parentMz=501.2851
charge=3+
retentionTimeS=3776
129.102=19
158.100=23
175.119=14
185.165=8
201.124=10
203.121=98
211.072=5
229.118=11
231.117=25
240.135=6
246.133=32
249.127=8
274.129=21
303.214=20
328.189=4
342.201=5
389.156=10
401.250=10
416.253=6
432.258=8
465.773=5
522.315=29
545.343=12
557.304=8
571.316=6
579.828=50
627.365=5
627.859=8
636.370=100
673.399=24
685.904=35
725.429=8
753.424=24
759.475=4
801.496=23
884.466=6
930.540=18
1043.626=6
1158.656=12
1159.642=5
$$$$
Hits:
1) MVIDLEKQIEKR [almost certain]
Mods: none | Formula: C65H116N18O20S | Monoisotopic mass: 1500.8334 Da | Precursor error: +0.0 ppm | Matched intensity: 74% | Bond coverage: 11 of 11 | Order not fixed by the main ion series: none
Fragment matches: 175.119 is y1, 201.124 is int. ID-CO, 203.121 is a2, 229.118 is int. ID, 231.117 is b2, 303.214 is y2, 328.189 is int. VID, 342.201 is int. IDL, 401.250 is y6 2+, 432.258 is y3, 465.773 is y7 2+, 522.315 is y8 2+, 545.343 is y4, 571.316 is y9-NH3 2+, 579.828 is y9 2+, 627.365 is y10-H2O 2+, 627.859 is y10-NH3 2+, 636.370 is y10 2+, 673.399 is y5, 685.904 is y11 2+, 801.496 is y6, 930.540 is y7, 1043.626 is y8, 1158.656 is y9

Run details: The sample was sourced from Homo sapiens. Sample conditions: clinical group: acute myeloid leukemia; extract: HLA-bound peptides (immunoprecipitation). Protease: none. How were the ions fragmented? By HCD.